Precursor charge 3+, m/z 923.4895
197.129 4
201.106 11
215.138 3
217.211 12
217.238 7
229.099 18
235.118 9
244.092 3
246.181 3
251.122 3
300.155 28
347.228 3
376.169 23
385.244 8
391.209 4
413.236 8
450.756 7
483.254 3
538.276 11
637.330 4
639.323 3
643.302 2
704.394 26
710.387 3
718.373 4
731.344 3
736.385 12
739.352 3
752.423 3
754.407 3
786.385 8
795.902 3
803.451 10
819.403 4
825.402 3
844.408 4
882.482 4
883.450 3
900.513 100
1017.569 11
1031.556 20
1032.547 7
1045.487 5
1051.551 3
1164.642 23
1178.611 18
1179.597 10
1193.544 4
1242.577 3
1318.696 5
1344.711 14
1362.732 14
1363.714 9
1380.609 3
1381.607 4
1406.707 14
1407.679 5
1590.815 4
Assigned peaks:
246.18 → y2+
347.23 → y3+
704.39 → y7+
803.45 → y8+
900.51 → y9+
450.76 → y9++
1031.56 → y10+
1178.61 → y11+
1406.71 → y13+
300.16 → b3+
413.24 → b4+
1017.57 → b10+
1164.64 → b11+
1362.73 → b13+
1590.82 → b15+
1344.71 → b13-H2O+
385.24 → a4+
197.13 → internal-PV
201.11 → internal-PM-CO
215.14 → internal-IT
229.10 → internal-PM
235.12 → internal-PH
376.17 → internal-PMF
391.21 → internal-PHGV
483.25 → internal-PVGTQ
538.28 → internal-PHGVF
Peptide call: LGEIITPHGVFPTPMFMPVGTQATVK - probable
Theoretical neutral mass: 2767.4441 Da
Error: +0.9 ppm
Explained intensity: 72%
Species: Streptococcus mutans
Stretches of unproven order: L1-E3, I5-V10, P12-T13, P14-M15, G20-A23, V25-K26

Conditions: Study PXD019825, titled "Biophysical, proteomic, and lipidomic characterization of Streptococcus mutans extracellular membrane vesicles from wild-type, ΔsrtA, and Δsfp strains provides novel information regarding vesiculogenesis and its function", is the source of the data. Origin (species): Streptococcus mutans serotype C. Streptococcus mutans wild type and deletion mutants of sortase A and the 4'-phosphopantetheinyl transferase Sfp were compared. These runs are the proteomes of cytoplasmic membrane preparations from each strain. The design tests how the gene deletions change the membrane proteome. Bligh and Dyer protein extraction, trypsin/Lys-C digestion, nanoLC on C18 with a 260 min gradient, Q Exactive HF Orbitrap, label-free, data-dependent acquisition. Sample conditions: material: cytoplasmic membrane; medium: Terleckyj defined medium; genotype: sfp deletion. Protease: trypsin. Note that the instrument was Q Exactive HF.